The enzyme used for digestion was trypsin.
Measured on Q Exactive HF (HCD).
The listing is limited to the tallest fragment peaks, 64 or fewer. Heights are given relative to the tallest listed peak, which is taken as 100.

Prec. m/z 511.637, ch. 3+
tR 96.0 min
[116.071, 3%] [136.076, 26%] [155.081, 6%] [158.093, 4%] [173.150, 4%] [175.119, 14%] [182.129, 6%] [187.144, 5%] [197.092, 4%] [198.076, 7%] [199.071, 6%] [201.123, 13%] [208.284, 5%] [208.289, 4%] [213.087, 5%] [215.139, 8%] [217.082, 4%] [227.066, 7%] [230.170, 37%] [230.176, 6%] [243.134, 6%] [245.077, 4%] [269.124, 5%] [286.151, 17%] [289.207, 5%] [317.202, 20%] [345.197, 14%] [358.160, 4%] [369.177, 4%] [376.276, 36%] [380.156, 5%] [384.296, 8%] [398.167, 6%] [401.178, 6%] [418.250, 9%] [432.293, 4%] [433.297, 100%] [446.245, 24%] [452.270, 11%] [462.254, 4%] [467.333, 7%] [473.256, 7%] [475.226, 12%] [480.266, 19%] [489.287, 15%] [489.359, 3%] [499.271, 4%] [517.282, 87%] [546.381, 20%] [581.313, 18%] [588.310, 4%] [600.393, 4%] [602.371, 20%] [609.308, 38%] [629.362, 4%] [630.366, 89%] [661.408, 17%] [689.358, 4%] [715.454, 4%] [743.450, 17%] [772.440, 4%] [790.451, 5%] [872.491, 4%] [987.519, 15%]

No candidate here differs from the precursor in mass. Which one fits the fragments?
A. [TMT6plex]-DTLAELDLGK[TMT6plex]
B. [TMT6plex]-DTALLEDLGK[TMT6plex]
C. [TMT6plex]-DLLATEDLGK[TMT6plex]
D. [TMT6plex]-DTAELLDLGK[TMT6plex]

The answer is [TMT6plex]-DTALLEDLGK[TMT6plex], option B.

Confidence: 99%
What each peak is:
- 433.30: y2
- 630.37: b4
- 517.28: b3
- 230.17: cleaved tag
- 376.28: y1
- 446.25: b2
- 602.37: a4
- 546.38: y3
- 317.20: a1
- 661.41: y4
- 743.45: b5
- 987.52: b7
- 489.29: a3
- 345.20: b1
- 452.27: y6^2
- 418.25: a2
- 215.14: int(LE-CO)
- 227.07: int(ED-H2O)
- 243.13: int(LE)
- 790.45: y5
- 358.16: int(LED)
- 772.44: y5-H2O
- 499.27: b3-H2O
- 217.08: int(ED-CO)
- 872.49: b6
- 715.45: a5
- 245.08: int(ED)